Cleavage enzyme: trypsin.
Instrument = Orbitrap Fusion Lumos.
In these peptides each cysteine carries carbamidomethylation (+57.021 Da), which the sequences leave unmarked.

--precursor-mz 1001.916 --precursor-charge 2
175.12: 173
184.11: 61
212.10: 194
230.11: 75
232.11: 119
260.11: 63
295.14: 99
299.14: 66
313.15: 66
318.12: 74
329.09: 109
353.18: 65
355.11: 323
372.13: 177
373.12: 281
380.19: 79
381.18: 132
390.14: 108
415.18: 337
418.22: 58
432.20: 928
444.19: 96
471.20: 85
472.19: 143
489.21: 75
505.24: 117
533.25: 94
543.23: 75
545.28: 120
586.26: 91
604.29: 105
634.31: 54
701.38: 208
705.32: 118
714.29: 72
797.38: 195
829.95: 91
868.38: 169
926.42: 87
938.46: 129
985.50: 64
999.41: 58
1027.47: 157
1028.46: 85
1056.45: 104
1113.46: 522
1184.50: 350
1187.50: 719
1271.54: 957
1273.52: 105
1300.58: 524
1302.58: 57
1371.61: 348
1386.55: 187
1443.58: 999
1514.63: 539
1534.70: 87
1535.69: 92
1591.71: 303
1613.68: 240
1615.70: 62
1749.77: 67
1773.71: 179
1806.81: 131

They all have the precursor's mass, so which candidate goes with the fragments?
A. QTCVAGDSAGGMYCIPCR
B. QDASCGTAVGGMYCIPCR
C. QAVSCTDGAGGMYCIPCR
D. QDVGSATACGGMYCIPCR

Answer: A (QTCVAGDSAGGMYCIPCR).

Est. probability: 0.99
Explained peaks: 175.12 (y(1)+), 432.20 (y(3)+), 545.28 (y(4)+), 705.32 (y(5)+), 868.38 (y(6)+), 999.41 (y(7)+), 1056.45 (y(8)+), 1113.46 (y(9)+), 1184.50 (y(10)+), 1271.54 (y(11)+), 1386.55 (y(12)+), 1443.58 (y(13)+), 1514.63 (y(14)+), 1613.68 (y(15)+), 1773.71 (y(16)+), 230.11 (b(2)+), 390.14 (b(3)+), 489.21 (b(4)+), 318.12 (y(2)-NH3+), 415.18 (y(3)-NH3+), 212.10 (b(2)-H2O+), 372.13 (b(3)-H2O+), 373.12 (b(3)-NH3+), 471.20 (b(4)-H2O+), 472.19 (b(4)-NH3+), 543.23 (b(5)-NH3+), 714.29 (b(7)-H2O+), 232.11 (int(CV-CO)), 260.11 (int(CV))